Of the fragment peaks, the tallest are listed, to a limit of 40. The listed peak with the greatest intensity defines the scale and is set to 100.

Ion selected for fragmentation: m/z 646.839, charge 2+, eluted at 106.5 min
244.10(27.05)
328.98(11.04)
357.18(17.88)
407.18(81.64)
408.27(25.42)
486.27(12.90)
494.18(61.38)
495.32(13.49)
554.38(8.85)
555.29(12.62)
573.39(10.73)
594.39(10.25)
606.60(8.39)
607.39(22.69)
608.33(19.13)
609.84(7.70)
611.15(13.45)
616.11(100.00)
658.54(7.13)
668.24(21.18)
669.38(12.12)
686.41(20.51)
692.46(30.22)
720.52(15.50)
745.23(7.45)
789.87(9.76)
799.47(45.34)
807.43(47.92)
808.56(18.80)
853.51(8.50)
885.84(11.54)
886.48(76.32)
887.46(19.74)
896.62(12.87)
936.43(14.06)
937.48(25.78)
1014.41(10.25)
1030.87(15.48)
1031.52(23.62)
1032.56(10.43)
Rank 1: [Formyl]-TNLESILSYPK
Conf.: probable
Molecular formula: C58H93N13O20; Share of listed intensity explained: 67%; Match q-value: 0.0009; Source protein: Plasma protease C1 inhibitor (SERPING1, P05155); Location: 191-201; Measured neutral mass: 1291.663 Da
Fragment assignments:
  407.18 y3
  886.48 b8
  494.18 y4
  807.43 y7
  799.47 b7
  244.10 b2 or y2
  408.27 y3 M+1
  1031.52 b9-H2O
  607.39 y5
  668.24 b6-H2O
  686.41 b6
  887.46 b8 M+1
  808.56 y7 M+1
  357.18 b3
  720.52 y6
  936.43 y8
  495.32 y4 M+1
  486.27 b4
  555.29 b5-H2O
  669.38 b6-H2O M+1
  573.39 b5 or y10-H2O^2+
  1032.56 b9-H2O M+1
  658.54 a6

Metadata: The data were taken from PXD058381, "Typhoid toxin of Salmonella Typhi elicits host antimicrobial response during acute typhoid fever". The material is from Homo sapiens. Conditions of this sample: material: blood plasma, immunodepleted of 14 abundant proteins. Protease: trypsin. The peptide ions were fragmented by CID; the mass spectrometer was LTQ Orbitrap Elite. Fragment tolerance: 0.5 m/z.